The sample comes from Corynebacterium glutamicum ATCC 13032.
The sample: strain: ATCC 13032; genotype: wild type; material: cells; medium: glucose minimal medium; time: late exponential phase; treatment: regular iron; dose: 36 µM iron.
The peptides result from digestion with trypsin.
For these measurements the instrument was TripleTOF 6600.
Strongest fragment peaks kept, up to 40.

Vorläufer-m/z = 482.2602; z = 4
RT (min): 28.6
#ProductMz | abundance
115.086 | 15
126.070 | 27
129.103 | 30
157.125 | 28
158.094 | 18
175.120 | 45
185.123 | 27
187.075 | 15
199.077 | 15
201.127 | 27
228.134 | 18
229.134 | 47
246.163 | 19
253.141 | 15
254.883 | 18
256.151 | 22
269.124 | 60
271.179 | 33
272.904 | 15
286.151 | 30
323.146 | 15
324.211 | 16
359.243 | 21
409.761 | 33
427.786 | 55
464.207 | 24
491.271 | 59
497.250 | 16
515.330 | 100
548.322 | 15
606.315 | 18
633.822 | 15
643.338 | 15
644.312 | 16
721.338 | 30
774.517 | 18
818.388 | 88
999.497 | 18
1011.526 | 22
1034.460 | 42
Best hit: ERPVGTADRENSVGVALR [tentative]
Measured neutral mass: 1925.012 Da
Ions assigned: 515.330 is y(5); 269.124 is b(2)-NH3; 175.120 is y(1); 271.179 is y(2)-NH3; 286.151 is b(2); 359.243 is y(3); 158.094 is y(1)-NH3; 228.134 is internal GVA